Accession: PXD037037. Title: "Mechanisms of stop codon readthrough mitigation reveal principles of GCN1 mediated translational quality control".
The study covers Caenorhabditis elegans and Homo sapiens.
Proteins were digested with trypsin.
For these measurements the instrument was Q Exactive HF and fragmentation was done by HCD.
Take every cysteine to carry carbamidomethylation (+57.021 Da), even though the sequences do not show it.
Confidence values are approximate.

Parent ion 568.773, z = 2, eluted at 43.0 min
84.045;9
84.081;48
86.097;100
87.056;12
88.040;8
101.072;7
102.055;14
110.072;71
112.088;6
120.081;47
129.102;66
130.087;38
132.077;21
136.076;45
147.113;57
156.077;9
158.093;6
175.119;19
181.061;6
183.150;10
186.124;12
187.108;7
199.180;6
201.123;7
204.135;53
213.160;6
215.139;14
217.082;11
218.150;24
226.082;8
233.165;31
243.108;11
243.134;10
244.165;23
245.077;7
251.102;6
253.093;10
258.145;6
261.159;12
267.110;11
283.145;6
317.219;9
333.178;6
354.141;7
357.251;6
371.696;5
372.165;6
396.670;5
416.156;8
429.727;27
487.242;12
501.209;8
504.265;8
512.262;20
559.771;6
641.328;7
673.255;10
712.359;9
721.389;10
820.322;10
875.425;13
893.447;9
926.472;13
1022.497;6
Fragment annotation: 147.113 y1, 204.135 y2, 317.219 y3, 721.389 y6, 429.727 y7++, 487.242 y8++, 416.156 b3, 673.255 b5, 820.322 b6, 129.102 y1-H2O, 130.087 y1-NH3, 186.124 y2-H2O, 187.108 y2-NH3, 251.102 a2, 559.771 parent-H2O++, 233.165 internal FL-CO, 253.093 internal DH, 261.159 internal FL, 267.110 internal HE, 84.045 immonium E-H2O, 84.081 immonium K-NH3, 86.097 immonium L/I, 88.040 immonium D, 101.072 immonium Q, 102.055 immonium E, 110.072 immonium H, 120.081 immonium F, 136.076 immonium Y
Assignment: YDHEQFLGK [near certain, 99%]
Theoretical neutral mass: 1135.5298 Da | Explained intensity: 68% | Cleavages seen: 7 of 8 | Protein: Reticulocalbin-3 (calu-1, G5EBH7) | Organism: Caenorhabditis elegans | Stretches of unproven order: E4-Q5